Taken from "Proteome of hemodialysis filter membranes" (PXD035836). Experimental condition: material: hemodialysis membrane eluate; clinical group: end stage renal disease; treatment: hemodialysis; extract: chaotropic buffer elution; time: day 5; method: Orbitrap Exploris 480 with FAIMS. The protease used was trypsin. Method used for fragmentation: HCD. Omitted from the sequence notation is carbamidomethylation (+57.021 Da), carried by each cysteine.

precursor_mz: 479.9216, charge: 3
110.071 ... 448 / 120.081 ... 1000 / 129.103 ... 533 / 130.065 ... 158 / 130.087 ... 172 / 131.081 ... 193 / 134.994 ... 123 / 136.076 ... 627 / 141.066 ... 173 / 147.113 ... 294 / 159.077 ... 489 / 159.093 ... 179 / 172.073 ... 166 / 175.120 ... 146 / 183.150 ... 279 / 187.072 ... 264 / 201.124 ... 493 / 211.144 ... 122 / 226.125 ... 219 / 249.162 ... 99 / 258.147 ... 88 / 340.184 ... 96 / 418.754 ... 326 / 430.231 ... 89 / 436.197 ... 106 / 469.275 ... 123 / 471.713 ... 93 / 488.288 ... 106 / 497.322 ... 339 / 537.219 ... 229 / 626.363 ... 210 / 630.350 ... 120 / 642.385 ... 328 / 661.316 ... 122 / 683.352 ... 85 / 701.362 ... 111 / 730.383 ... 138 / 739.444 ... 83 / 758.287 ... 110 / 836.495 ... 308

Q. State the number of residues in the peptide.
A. Its length is 12 residues.

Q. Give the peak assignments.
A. 175.120 -> y1; 497.322 -> y4; 249.162 -> y4++; 626.363 -> y5; 739.444 -> y6; 836.495 -> y7; 418.754 -> y7++; 469.275 -> y8++; 187.072 -> b2; 159.077 -> a2; 340.184 -> int(PIE); 159.093 -> immonium W

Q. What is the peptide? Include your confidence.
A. GEQWTPIEPKPR
P(correct): 99%
Next best: none close

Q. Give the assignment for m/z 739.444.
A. The peak at m/z 739.444 is y6: the last 6 residues (IEPKPR), charge 1+.

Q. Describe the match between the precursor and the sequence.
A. +1.2 ppm, based on a calculated m/z of 479.9210.

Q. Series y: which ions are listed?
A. y1, y4, y5, y6, y7 and y8.